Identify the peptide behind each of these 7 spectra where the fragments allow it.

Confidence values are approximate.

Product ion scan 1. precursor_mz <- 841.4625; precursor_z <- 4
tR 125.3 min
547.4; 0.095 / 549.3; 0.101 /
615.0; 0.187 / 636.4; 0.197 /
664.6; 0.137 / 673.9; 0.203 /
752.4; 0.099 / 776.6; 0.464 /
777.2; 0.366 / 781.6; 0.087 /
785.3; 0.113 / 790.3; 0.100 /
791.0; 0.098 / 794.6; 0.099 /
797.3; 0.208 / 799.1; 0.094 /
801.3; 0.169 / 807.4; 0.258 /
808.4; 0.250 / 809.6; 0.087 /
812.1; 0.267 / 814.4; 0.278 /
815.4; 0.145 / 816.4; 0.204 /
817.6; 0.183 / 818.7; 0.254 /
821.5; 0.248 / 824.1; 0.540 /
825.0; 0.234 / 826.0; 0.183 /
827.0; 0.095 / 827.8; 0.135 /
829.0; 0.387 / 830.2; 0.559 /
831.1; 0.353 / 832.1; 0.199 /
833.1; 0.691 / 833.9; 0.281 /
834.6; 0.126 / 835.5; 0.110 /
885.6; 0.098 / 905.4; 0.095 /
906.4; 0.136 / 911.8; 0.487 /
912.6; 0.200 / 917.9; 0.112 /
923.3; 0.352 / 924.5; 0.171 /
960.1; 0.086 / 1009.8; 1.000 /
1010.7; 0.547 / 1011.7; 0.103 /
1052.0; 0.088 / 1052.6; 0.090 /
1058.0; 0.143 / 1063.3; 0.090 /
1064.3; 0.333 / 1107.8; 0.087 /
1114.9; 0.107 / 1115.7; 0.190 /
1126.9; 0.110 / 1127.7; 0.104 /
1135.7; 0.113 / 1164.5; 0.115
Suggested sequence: [+229.1629]-AAPDPVLEAGPVAHGPLPVPLVLDN[+0.9840]GSFQVR (medium, 70%) or something else (very low, 30%)
Fragment annotation:
547.4; 0.095 <?> / 549.3; 0.101 <y4> /
615.0; 0.187 <?> / 636.4; 0.197 <y5> /
664.6; 0.137 <?> / 673.9; 0.203 <?> /
752.4; 0.099 <?> / 776.6; 0.464 <?> /
777.2; 0.366 <?> / 781.6; 0.087 <?> /
785.3; 0.113 <?> / 790.3; 0.100 <?> /
791.0; 0.098 <?> / 794.6; 0.099 <?> /
797.3; 0.208 <?> / 799.1; 0.094 <?> /
801.3; 0.169 <?> / 807.4; 0.258 <?> /
808.4; 0.250 <?> / 809.6; 0.087 <?> /
812.1; 0.267 <?> / 814.4; 0.278 <?> /
815.4; 0.145 <?> / 816.4; 0.204 <?> /
817.6; 0.183 <?> / 818.7; 0.254 <?> /
821.5; 0.248 <?> / 824.1; 0.540 <y24^3+> /
825.0; 0.234 <?> / 826.0; 0.183 <?> /
827.0; 0.095 <?> / 827.8; 0.135 <?> /
829.0; 0.387 <?> / 830.2; 0.559 <?> /
831.1; 0.353 <?> / 832.1; 0.199 <?> /
833.1; 0.691 <?> / 833.9; 0.281 <?> /
834.6; 0.126 <?> / 835.5; 0.110 <?> /
885.6; 0.098 <?> / 905.4; 0.095 <y8-H2O or y17^2+> /
906.4; 0.136 <?> / 911.8; 0.487 <b17^2+> /
912.6; 0.200 <?> / 917.9; 0.112 <?> /
923.3; 0.352 <y8> / 924.5; 0.171 <y8 M+1> /
960.1; 0.086 <b18^2+> / 1009.8; 1.000 <b19^2+> /
1010.7; 0.547 <?> / 1011.7; 0.103 <?> /
1052.0; 0.088 <?> / 1052.6; 0.090 <?> /
1058.0; 0.143 <?> / 1063.3; 0.090 <?> /
1064.3; 0.333 <?> / 1107.8; 0.087 <?> /
1114.9; 0.107 <b21^2+> / 1115.7; 0.190 <?> /
1126.9; 0.110 <?> / 1127.7; 0.104 <?> /
1135.7; 0.113 <y10 or y22^2+> / 1164.5; 0.115 <b22^2+>

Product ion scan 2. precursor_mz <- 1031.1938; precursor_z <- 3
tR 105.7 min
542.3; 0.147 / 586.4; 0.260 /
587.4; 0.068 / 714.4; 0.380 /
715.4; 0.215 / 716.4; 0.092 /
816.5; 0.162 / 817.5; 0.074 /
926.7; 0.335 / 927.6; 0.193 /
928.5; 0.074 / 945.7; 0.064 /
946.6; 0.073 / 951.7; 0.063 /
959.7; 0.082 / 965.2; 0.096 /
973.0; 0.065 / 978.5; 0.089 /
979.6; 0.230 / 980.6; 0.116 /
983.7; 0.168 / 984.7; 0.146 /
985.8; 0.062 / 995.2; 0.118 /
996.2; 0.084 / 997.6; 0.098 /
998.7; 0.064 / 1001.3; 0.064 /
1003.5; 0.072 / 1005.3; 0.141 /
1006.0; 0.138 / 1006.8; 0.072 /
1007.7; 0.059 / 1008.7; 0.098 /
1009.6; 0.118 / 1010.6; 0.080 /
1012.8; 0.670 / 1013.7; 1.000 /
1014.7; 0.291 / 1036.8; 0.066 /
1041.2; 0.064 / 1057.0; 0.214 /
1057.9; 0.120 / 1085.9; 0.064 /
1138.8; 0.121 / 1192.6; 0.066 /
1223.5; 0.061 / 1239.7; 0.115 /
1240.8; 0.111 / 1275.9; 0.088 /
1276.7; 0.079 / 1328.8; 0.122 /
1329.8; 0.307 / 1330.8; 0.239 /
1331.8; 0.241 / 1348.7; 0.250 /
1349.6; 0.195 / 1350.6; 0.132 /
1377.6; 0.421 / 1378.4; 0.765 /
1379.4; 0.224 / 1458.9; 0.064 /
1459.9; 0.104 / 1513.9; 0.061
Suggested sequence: [+229.1629]-SLSEGLYPYPPEMGK[+229.1629]PATGDFGYR with an M+1 precursor (high, 99%)
Fragment annotation:
542.3; 0.147 <y4> / 586.4; 0.260 <?> /
587.4; 0.068 <?> / 714.4; 0.380 <y6> /
715.4; 0.215 <y6 M+1> / 716.4; 0.092 <?> /
816.5; 0.162 <b6> / 817.5; 0.074 <b6 M+1> /
926.7; 0.335 <y15^2+> / 927.6; 0.193 <?> /
928.5; 0.074 <?> / 945.7; 0.064 <?> /
946.6; 0.073 <?> / 951.7; 0.063 <a7> /
959.7; 0.082 <?> / 965.2; 0.096 <?> /
973.0; 0.065 <?> / 978.5; 0.089 <?> /
979.6; 0.230 <b7> / 980.6; 0.116 <b7 M+1> /
983.7; 0.168 <y9> / 984.7; 0.146 <?> /
985.8; 0.062 <?> / 995.2; 0.118 <?> /
996.2; 0.084 <?> / 997.6; 0.098 <?> /
998.7; 0.064 <?> / 1001.3; 0.064 <?> /
1003.5; 0.072 <?> / 1005.3; 0.141 <?> /
1006.0; 0.138 <?> / 1006.8; 0.072 <?> /
1007.7; 0.059 <?> / 1008.7; 0.098 <?> /
1009.6; 0.118 <?> / 1010.6; 0.080 <?> /
1012.8; 0.670 <?> / 1013.7; 1.000 <?> /
1014.7; 0.291 <?> / 1036.8; 0.066 <?> /
1041.2; 0.064 <?> / 1057.0; 0.214 <y17^2+> /
1057.9; 0.120 <?> / 1085.9; 0.064 <?> /
1138.8; 0.121 <?> / 1192.6; 0.066 <?> /
1223.5; 0.061 <y20^2+> / 1239.7; 0.115 <b9> /
1240.8; 0.111 <b9 M+1> / 1275.9; 0.088 <?> /
1276.7; 0.079 <?> / 1328.8; 0.122 <?> /
1329.8; 0.307 <?> / 1330.8; 0.239 <?> /
1331.8; 0.241 <?> / 1348.7; 0.250 <b21^2+> /
1349.6; 0.195 <?> / 1350.6; 0.132 <?> /
1377.6; 0.421 <b22^2+> / 1378.4; 0.765 <?> /
1379.4; 0.224 <?> / 1458.9; 0.064 <b23^2+> /
1459.9; 0.104 <?> / 1513.9; 0.061 <?>

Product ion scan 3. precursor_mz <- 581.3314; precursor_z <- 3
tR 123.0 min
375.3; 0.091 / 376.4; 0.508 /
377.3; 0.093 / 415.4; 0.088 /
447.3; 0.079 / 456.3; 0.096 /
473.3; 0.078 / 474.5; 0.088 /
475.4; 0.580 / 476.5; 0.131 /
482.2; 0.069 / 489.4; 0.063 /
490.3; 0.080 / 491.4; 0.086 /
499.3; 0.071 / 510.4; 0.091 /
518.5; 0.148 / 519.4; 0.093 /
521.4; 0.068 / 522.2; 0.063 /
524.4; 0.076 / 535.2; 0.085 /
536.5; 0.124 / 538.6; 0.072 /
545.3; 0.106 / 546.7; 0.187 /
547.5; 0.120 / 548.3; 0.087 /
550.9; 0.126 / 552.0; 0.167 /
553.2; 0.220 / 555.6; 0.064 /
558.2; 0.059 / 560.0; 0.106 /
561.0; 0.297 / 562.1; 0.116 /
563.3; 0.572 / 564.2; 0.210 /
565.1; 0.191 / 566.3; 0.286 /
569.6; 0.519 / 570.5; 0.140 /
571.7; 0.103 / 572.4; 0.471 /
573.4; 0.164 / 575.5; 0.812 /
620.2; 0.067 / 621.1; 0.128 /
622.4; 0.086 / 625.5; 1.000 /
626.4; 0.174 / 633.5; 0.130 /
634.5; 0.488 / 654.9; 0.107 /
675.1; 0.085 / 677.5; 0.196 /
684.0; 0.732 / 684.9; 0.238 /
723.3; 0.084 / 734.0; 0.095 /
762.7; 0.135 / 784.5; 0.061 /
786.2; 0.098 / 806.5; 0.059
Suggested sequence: [+229.1629]-LFN[+0.9840]GDLETFVK[+229.1629] (medium, 65%) or something else (very low, 35%)
Fragment annotation:
375.3; 0.091 <?> / 376.4; 0.508 <y1> /
377.3; 0.093 <y1 M+1> / 415.4; 0.088 <?> /
447.3; 0.079 <?> / 456.3; 0.096 <?> /
473.3; 0.078 <?> / 474.5; 0.088 <?> /
475.4; 0.580 <y2> / 476.5; 0.131 <y2 M+1> /
482.2; 0.069 <?> / 489.4; 0.063 <?> /
490.3; 0.080 <b2> / 491.4; 0.086 <?> /
499.3; 0.071 <?> / 510.4; 0.091 <b7^2+> /
518.5; 0.148 <?> / 519.4; 0.093 <?> /
521.4; 0.068 <?> / 522.2; 0.063 <?> /
524.4; 0.076 <?> / 535.2; 0.085 <?> /
536.5; 0.124 <?> / 538.6; 0.072 <?> /
545.3; 0.106 <?> / 546.7; 0.187 <?> /
547.5; 0.120 <?> / 548.3; 0.087 <?> /
550.9; 0.126 <?> / 552.0; 0.167 <?> /
553.2; 0.220 <?> / 555.6; 0.064 <?> /
558.2; 0.059 <?> / 560.0; 0.106 <?> /
561.0; 0.297 <?> / 562.1; 0.116 <?> /
563.3; 0.572 <?> / 564.2; 0.210 <?> /
565.1; 0.191 <?> / 566.3; 0.286 <?> /
569.6; 0.519 <y8^2+> / 570.5; 0.140 <?> /
571.7; 0.103 <?> / 572.4; 0.471 <?> /
573.4; 0.164 <?> / 575.5; 0.812 <precursor-H2O^3+> /
620.2; 0.067 <?> / 621.1; 0.128 <?> /
622.4; 0.086 <y3> / 625.5; 1.000 <b9-H2O^2+> /
626.4; 0.174 <?> / 633.5; 0.130 <?> /
634.5; 0.488 <b9^2+> / 654.9; 0.107 <?> /
675.1; 0.085 <?> / 677.5; 0.196 <?> /
684.0; 0.732 <b10^2+> / 684.9; 0.238 <?> /
723.3; 0.084 <y4> / 734.0; 0.095 <?> /
762.7; 0.135 <?> / 784.5; 0.061 <?> /
786.2; 0.098 <?> / 806.5; 0.059 <?>

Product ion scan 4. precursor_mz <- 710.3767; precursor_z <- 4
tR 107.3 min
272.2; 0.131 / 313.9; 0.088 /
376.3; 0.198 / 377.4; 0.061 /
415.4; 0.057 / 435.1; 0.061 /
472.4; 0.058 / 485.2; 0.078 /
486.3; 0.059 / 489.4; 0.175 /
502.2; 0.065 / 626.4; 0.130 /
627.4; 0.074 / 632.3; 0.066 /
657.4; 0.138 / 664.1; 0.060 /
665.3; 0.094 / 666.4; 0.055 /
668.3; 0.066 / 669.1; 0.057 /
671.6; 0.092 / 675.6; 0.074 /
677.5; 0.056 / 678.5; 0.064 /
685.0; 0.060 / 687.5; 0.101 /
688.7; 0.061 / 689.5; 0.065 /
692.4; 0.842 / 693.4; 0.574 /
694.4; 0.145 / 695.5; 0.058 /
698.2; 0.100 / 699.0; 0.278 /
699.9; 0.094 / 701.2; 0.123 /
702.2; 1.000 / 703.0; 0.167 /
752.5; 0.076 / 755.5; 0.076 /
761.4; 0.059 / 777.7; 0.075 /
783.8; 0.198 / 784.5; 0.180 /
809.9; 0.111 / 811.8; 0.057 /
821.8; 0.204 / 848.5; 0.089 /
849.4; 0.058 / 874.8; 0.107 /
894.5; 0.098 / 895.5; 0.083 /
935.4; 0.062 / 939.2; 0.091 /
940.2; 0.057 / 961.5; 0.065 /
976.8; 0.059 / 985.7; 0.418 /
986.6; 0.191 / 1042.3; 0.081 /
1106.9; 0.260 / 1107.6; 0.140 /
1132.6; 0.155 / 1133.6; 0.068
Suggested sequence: [+229.1629]-ELC[+57.0215]ESLEEDYK[+229.1629]DIEHLK[+229.1629] with an M+1 precursor (high, 99%)
Fragment annotation:
272.2; 0.131 <?> / 313.9; 0.088 <y3^2+> /
376.3; 0.198 <y1> / 377.4; 0.061 <y1 M+1> /
415.4; 0.057 <?> / 435.1; 0.061 <?> /
472.4; 0.058 <?> / 485.2; 0.078 <?> /
486.3; 0.059 <?> / 489.4; 0.175 <y2> /
502.2; 0.065 <?> / 626.4; 0.130 <y3> /
627.4; 0.074 <?> / 632.3; 0.066 <b3> /
657.4; 0.138 <?> / 664.1; 0.060 <?> /
665.3; 0.094 <?> / 666.4; 0.055 <?> /
668.3; 0.066 <?> / 669.1; 0.057 <?> /
671.6; 0.092 <?> / 675.6; 0.074 <?> /
677.5; 0.056 <?> / 678.5; 0.064 <?> /
685.0; 0.060 <?> / 687.5; 0.101 <?> /
688.7; 0.061 <?> / 689.5; 0.065 <?> /
692.4; 0.842 <?> / 693.4; 0.574 <?> /
694.4; 0.145 <?> / 695.5; 0.058 <?> /
698.2; 0.100 <?> / 699.0; 0.278 <?> /
699.9; 0.094 <?> / 701.2; 0.123 <?> /
702.2; 1.000 <?> / 703.0; 0.167 <?> /
752.5; 0.076 <y8^2+> / 755.5; 0.076 <y4> /
761.4; 0.059 <b4> / 777.7; 0.075 <?> /
783.8; 0.198 <?> / 784.5; 0.180 <?> /
809.9; 0.111 <y9^2+> / 811.8; 0.057 <?> /
821.8; 0.204 <?> / 848.5; 0.089 <b5> /
849.4; 0.058 <b5 M+1> / 874.8; 0.107 <y10^2+> /
894.5; 0.098 <?> / 895.5; 0.083 <?> /
935.4; 0.062 <?> / 939.2; 0.091 <y11^2+> /
940.2; 0.057 <?> / 961.5; 0.065 <b6> /
976.8; 0.059 <?> / 985.7; 0.418 <b12^2+> /
986.6; 0.191 <?> / 1042.3; 0.081 <b13^2+> /
1106.9; 0.260 <b14^2+> / 1107.6; 0.140 <?> /
1132.6; 0.155 <?> / 1133.6; 0.068 <?>

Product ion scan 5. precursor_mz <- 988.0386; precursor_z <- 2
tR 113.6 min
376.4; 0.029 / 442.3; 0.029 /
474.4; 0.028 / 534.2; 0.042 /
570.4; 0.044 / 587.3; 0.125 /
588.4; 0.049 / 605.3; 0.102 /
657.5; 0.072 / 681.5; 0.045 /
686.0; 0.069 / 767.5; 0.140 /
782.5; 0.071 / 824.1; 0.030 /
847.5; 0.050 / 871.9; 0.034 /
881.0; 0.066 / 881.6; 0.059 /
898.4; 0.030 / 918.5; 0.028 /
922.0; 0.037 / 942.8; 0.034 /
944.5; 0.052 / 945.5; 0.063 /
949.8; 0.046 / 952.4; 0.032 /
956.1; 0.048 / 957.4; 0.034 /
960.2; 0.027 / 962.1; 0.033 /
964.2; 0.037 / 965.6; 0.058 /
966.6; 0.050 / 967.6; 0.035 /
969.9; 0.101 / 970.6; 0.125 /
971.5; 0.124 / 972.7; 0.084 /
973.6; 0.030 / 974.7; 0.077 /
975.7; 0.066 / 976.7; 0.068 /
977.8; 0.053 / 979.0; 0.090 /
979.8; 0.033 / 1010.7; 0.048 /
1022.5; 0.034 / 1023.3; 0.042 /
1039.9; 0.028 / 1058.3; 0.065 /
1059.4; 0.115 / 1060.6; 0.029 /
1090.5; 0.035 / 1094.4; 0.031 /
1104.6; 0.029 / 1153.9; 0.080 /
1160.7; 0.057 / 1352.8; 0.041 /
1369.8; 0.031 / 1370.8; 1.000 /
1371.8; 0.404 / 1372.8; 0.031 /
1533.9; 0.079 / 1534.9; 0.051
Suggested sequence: TINLYPLTNYTFGTK[+229.1629] (high, 99%)
Fragment annotation:
376.4; 0.029 <y1> / 442.3; 0.029 <b4> /
474.4; 0.028 <?> / 534.2; 0.042 <?> /
570.4; 0.044 <?> / 587.3; 0.125 <b5-H2O> /
588.4; 0.049 <?> / 605.3; 0.102 <b5> /
657.5; 0.072 <?> / 681.5; 0.045 <y4> /
686.0; 0.069 <y10^2+> / 767.5; 0.140 <y11^2+> /
782.5; 0.071 <y5> / 824.1; 0.030 <y12^2+> /
847.5; 0.050 <?> / 871.9; 0.034 <?> /
881.0; 0.066 <?> / 881.6; 0.059 <?> /
898.4; 0.030 <?> / 918.5; 0.028 <?> /
922.0; 0.037 <?> / 942.8; 0.034 <?> /
944.5; 0.052 <?> / 945.5; 0.063 <y6> /
949.8; 0.046 <?> / 952.4; 0.032 <?> /
956.1; 0.048 <?> / 957.4; 0.034 <?> /
960.2; 0.027 <?> / 962.1; 0.033 <?> /
964.2; 0.037 <?> / 965.6; 0.058 <?> /
966.6; 0.050 <?> / 967.6; 0.035 <?> /
969.9; 0.101 <?> / 970.6; 0.125 <?> /
971.5; 0.124 <?> / 972.7; 0.084 <?> /
973.6; 0.030 <?> / 974.7; 0.077 <?> /
975.7; 0.066 <?> / 976.7; 0.068 <?> /
977.8; 0.053 <?> / 979.0; 0.090 <precursor-H2O^2+> /
979.8; 0.033 <?> / 1010.7; 0.048 <?> /
1022.5; 0.034 <?> / 1023.3; 0.042 <?> /
1039.9; 0.028 <?> / 1058.3; 0.065 <?> /
1059.4; 0.115 <y7> / 1060.6; 0.029 <y7 M+1> /
1090.5; 0.035 <?> / 1094.4; 0.031 <?> /
1104.6; 0.029 <?> / 1153.9; 0.080 <?> /
1160.7; 0.057 <y8> / 1352.8; 0.041 <y10-H2O> /
1369.8; 0.031 <?> / 1370.8; 1.000 <y10> /
1371.8; 0.404 <y10 M+1> / 1372.8; 0.031 <?> /
1533.9; 0.079 <y11> / 1534.9; 0.051 <y11 M+1>

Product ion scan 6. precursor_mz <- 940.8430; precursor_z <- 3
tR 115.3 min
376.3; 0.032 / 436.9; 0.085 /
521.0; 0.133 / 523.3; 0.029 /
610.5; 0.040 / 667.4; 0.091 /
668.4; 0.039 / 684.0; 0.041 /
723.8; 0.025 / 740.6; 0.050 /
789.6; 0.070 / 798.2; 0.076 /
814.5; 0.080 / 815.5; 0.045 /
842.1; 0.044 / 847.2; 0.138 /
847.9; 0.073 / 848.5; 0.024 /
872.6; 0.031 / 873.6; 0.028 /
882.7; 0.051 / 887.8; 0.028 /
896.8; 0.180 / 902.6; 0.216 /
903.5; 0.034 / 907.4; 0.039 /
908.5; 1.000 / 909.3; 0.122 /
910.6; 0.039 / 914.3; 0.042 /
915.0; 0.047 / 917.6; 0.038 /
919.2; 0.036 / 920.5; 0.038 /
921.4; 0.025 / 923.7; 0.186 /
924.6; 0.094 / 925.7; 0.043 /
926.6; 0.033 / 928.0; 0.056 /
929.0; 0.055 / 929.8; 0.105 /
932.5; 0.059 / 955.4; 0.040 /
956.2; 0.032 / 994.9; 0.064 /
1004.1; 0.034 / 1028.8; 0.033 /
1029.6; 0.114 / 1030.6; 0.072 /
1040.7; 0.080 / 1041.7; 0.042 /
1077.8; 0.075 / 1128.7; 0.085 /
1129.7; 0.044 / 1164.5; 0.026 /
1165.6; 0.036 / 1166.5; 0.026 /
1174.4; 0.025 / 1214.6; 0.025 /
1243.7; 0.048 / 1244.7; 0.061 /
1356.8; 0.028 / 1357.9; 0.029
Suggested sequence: [+229.1629]-K[+229.1629]LGDVS[+79.9663]PTQIDVSQFGSFK[+229.1629] (high, 98%)
Fragment annotation:
376.3; 0.032 <y1> / 436.9; 0.085 <b4^2+> /
521.0; 0.133 <b6-H3PO4^2+> / 523.3; 0.029 <y2> /
610.5; 0.040 <y3> / 667.4; 0.091 <y4> /
668.4; 0.039 <y4 M+1> / 684.0; 0.041 <b9-H3PO4^2+> /
723.8; 0.025 <?> / 740.6; 0.050 <?> /
789.6; 0.070 <b10^2+> / 798.2; 0.076 <b11-H3PO4^2+> /
814.5; 0.080 <y5> / 815.5; 0.045 <y5 M+1> /
842.1; 0.044 <y13^2+> / 847.2; 0.138 <b11^2+> /
847.9; 0.073 <?> / 848.5; 0.024 <?> /
872.6; 0.031 <b4> / 873.6; 0.028 <?> /
882.7; 0.051 <?> / 887.8; 0.028 <?> /
896.8; 0.180 <b12^2+> / 902.6; 0.216 <?> /
903.5; 0.034 <?> / 907.4; 0.039 <?> /
908.5; 1.000 <precursor-H3PO4^3+> / 909.3; 0.122 <?> /
910.6; 0.039 <?> / 914.3; 0.042 <?> /
915.0; 0.047 <?> / 917.6; 0.038 <?> /
919.2; 0.036 <?> / 920.5; 0.038 <?> /
921.4; 0.025 <?> / 923.7; 0.186 <?> /
924.6; 0.094 <?> / 925.7; 0.043 <?> /
926.6; 0.033 <?> / 928.0; 0.056 <?> /
929.0; 0.055 <?> / 929.8; 0.105 <?> /
932.5; 0.059 <?> / 955.4; 0.040 <b14-H3PO4^2+> /
956.2; 0.032 <?> / 994.9; 0.064 <?> /
1004.1; 0.034 <b14^2+> / 1028.8; 0.033 <b15-H3PO4^2+> /
1029.6; 0.114 <y7> / 1030.6; 0.072 <y7 M+1> /
1040.7; 0.080 <b6-H3PO4> / 1041.7; 0.042 <b6-H3PO4 M+1> /
1077.8; 0.075 <b15^2+> / 1128.7; 0.085 <y8> /
1129.7; 0.044 <y8 M+1> / 1164.5; 0.026 <?> /
1165.6; 0.036 <?> / 1166.5; 0.026 <?> /
1174.4; 0.025 <b18-H3PO4^2+> / 1214.6; 0.025 <?> /
1243.7; 0.048 <y9> / 1244.7; 0.061 <?> /
1356.8; 0.028 <y10> / 1357.9; 0.029 <y10 M+1>

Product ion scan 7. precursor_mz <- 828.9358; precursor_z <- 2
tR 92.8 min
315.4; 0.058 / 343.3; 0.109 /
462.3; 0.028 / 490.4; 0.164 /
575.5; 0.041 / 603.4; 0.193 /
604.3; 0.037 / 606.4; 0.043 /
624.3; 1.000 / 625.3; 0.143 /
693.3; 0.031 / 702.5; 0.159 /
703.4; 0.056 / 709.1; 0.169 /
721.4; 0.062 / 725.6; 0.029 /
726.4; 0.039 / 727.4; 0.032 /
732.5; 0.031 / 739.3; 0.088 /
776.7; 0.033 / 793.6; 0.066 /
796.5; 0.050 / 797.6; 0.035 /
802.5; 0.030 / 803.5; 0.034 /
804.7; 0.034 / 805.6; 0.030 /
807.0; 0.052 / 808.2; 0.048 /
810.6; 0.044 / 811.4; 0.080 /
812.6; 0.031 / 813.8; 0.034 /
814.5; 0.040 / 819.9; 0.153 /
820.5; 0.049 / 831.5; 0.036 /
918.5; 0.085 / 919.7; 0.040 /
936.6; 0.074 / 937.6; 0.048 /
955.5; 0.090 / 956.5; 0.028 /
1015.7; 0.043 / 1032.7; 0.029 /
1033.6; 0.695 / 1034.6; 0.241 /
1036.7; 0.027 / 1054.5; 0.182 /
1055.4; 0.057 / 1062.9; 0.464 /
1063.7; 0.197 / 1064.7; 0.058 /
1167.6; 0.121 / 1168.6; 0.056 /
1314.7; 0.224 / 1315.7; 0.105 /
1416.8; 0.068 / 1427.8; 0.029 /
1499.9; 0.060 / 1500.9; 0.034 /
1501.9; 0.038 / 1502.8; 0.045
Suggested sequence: [+229.1629]-LFIVESN[+0.9840]SSSSTR (high, 99%)
Fragment annotation:
315.4; 0.058 <a1> / 343.3; 0.109 <b1> /
462.3; 0.028 <a2> / 490.4; 0.164 <b2> /
575.5; 0.041 <a3> / 603.4; 0.193 <b3> /
604.3; 0.037 <b3 M+1> / 606.4; 0.043 <y6-H2O> /
624.3; 1.000 <y6> / 625.3; 0.143 <y6 M+1> /
693.3; 0.031 <?> / 702.5; 0.159 <b4> /
703.4; 0.056 <b4 M+1> / 709.1; 0.169 <?> /
721.4; 0.062 <y7-H2O> / 725.6; 0.029 <?> /
726.4; 0.039 <?> / 727.4; 0.032 <?> /
732.5; 0.031 <?> / 739.3; 0.088 <y7> /
776.7; 0.033 <?> / 793.6; 0.066 <?> /
796.5; 0.050 <?> / 797.6; 0.035 <?> /
802.5; 0.030 <?> / 803.5; 0.034 <a5> /
804.7; 0.034 <?> / 805.6; 0.030 <?> /
807.0; 0.052 <?> / 808.2; 0.048 <?> /
810.6; 0.044 <?> / 811.4; 0.080 <?> /
812.6; 0.031 <?> / 813.8; 0.034 <?> /
814.5; 0.040 <b5-NH3> / 819.9; 0.153 <precursor-H2O^2+> /
820.5; 0.049 <?> / 831.5; 0.036 <b5> /
918.5; 0.085 <b6> / 919.7; 0.040 <?> /
936.6; 0.074 <?> / 937.6; 0.048 <?> /
955.5; 0.090 <y9> / 956.5; 0.028 <y9 M+1> /
1015.7; 0.043 <b7-H2O> / 1032.7; 0.029 <?> /
1033.6; 0.695 <b7> / 1034.6; 0.241 <b7 M+1> /
1036.7; 0.027 <?> / 1054.5; 0.182 <y10> /
1055.4; 0.057 <y10 M+1> / 1062.9; 0.464 <?> /
1063.7; 0.197 <?> / 1064.7; 0.058 <?> /
1167.6; 0.121 <y11> / 1168.6; 0.056 <y11 M+1> /
1314.7; 0.224 <y12> / 1315.7; 0.105 <y12 M+1> /
1416.8; 0.068 <?> / 1427.8; 0.029 <?> /
1499.9; 0.060 <?> / 1500.9; 0.034 <?> /
1501.9; 0.038 <?> / 1502.8; 0.045 <?>

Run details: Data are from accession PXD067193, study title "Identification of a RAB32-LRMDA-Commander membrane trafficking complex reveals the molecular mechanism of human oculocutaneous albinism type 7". Species sampled: Homo sapiens. The study identifies LRMDA as a Commander (Retriever) binding protein that links Commander to RAB32, and tests its role in melanosome biogenesis and oculocutaneous albinism type 7. GFP-trap interactomes of GFP-LRMDA (wild type and point mutants) versus GFP in RPE1-hTERT cells, and of GFP-VPS26C in MNT1 melanocytes, were quantified with TMT multiplexed proteomics. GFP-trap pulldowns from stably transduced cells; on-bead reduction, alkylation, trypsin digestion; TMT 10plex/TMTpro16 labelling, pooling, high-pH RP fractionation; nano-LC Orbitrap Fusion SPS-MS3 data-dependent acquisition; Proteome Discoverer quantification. Experimental condition: material: GFP-trap pulldown from cultured cells; treatment: GFP-trap pull-down; method: TMT 10plex, high-pH fractionated, SPS-MS3, Proteome Discoverer result file. Digestion enzyme: trypsin. Fragmentation method: CID. The fragment scans are low resolution (about ±0.5 m/z).